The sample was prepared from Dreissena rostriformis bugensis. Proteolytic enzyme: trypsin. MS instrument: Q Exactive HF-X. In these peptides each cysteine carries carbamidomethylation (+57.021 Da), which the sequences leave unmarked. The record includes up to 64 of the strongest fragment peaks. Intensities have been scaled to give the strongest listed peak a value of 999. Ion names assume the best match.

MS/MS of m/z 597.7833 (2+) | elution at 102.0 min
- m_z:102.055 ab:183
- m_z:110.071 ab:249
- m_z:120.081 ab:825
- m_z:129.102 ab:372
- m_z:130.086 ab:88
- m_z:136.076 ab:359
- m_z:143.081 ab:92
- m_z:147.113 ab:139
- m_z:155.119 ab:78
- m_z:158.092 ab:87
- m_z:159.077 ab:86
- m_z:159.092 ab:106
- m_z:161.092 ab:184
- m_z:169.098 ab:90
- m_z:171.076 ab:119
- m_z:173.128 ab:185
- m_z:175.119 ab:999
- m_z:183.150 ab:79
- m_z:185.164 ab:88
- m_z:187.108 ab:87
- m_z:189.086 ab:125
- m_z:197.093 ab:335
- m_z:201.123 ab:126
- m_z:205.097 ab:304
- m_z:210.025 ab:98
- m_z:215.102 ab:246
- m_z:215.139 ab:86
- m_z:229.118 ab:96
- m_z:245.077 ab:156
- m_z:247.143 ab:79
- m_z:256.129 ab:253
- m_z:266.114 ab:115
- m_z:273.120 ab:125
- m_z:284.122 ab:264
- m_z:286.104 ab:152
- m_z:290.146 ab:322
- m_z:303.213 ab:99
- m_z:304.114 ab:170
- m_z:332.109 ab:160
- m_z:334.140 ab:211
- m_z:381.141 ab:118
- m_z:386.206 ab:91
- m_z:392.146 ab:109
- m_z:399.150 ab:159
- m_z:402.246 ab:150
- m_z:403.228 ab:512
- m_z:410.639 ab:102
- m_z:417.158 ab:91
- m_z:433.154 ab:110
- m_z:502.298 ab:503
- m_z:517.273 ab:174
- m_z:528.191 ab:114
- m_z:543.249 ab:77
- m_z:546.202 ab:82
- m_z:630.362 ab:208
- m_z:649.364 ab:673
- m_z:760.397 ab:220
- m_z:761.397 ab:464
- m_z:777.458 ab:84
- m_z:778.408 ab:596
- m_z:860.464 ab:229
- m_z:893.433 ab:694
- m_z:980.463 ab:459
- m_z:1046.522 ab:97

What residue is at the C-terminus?
Arginine, symbol R.

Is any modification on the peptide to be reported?
Yes. To be listed: acetylation on the N-terminus.

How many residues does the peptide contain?
It has 10 residues.

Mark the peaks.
{"175.119": "y1", "290.146": "y2", "403.228": "y3", "502.298": "y4", "649.364": "y5", "778.408": "y6", "893.433": "y7", "980.463": "y8", "215.102": "b2", "417.158": "b4", "546.202": "b5", "158.092": "y1-NH3", "273.120": "y2-NH3", "386.206": "y3-NH3", "760.397": "y6-H2O", "197.093": "b2-H2O", "284.122": "b3-H2O", "399.150": "b4-H2O", "528.191": "b5-H2O", "187.108": "a2", "161.092": "int TS-CO", "171.076": "int TS-H2O", "189.086": "int TS", "201.123": "int ID-CO", "229.118": "int ID", "245.077": "int DE", "247.143": "int FV", "286.104": "int TSD-H2O", "304.114": "int TSD", "332.109": "int SDE", "392.146": "int DEF", "433.154": "int TSDE", "102.055": "immonium E", "120.081": "immonium F"}

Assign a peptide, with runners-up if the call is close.
#1 [+42.0106]-ATSDEFVIDR (prob. 99%)